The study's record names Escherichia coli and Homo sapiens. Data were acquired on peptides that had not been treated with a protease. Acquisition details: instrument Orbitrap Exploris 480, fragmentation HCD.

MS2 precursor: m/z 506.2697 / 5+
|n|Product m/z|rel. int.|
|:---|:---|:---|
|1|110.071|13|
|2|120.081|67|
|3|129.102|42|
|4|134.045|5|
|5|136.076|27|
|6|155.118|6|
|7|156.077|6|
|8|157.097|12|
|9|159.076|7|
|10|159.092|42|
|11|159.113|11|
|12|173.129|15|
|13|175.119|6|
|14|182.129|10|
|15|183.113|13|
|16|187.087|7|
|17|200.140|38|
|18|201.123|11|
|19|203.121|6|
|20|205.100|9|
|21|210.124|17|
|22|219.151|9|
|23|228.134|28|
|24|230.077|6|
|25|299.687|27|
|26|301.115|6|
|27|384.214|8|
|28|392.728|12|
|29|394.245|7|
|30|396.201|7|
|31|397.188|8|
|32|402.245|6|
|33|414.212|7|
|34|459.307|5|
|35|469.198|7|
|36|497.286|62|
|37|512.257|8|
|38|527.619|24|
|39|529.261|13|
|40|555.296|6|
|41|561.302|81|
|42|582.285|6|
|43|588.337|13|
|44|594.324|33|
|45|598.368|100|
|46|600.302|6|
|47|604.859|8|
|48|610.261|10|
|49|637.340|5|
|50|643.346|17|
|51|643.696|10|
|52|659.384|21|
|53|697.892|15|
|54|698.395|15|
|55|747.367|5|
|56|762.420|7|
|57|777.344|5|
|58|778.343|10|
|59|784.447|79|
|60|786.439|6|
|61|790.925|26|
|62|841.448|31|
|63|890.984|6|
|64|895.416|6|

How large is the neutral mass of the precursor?
2526.312 Da, obtained as 5 × (m/z − 1.00728).

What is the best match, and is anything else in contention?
{"LSVNDAFVTGEWGRAHKAEGKVR": "99%"}

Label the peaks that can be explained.
110.071 → imm. H
120.081 → imm. F
159.076 → int(TG)
159.092 → imm. W
173.129 → a(2)
175.119 → y(1)
183.113 → b(2)-H2O
200.140 → int(KA)
201.123 → b(2)
230.077 → int(ND)
301.115 → int(NDA)
394.245 → y(7)²⁺
459.307 → y(4)
527.619 → y(14)³⁺
529.261 → b(5)
561.302 → y(15)³⁺
582.285 → b(6)-H2O
594.324 → y(16)³⁺
600.302 → b(6)
604.859 → y(11)²⁺
643.346 → y(17)³⁺
659.384 → y(6)
697.892 → y(12)²⁺
698.395 → y(12)²⁺ M+1
747.367 → b(7)
762.420 → y(13)²⁺
790.925 → y(14)²⁺
841.448 → y(15)²⁺
890.984 → y(16)²⁺

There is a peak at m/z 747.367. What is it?
It is b(7) at m/z 747.367: the first 7 residues (LSVNDAF), charge 1+.

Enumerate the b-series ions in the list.
b2, b5, b6 and b7.

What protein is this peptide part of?
Peroxiredoxin-5, mitochondrial (PRDX5, P30044, Homo sapiens), residues 126 to 148.